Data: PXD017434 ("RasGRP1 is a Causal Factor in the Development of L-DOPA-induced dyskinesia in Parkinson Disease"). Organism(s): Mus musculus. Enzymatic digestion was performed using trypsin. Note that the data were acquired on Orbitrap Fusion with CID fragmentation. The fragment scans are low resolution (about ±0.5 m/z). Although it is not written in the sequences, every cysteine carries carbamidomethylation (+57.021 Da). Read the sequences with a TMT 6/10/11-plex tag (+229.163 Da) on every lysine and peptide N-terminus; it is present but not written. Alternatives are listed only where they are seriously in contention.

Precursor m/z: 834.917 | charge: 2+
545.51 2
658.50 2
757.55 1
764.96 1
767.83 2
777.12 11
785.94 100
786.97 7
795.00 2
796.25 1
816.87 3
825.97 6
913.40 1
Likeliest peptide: QGSGRES[Phospho]PSLVSR
Confidence in the match: about even, 45%
Not ruled out: QGS[Phospho]GRESPSLVSR, less likely, 10%
Positional isomers that this scan does not fully resolve.
Observed mass: 1667.819 Da
Identified fragments for the leading candidate: 785.94 = p-H3PO4(2+), 825.97 = p-H2O(2+), 658.50 = y6, 913.40 = b7-H3PO4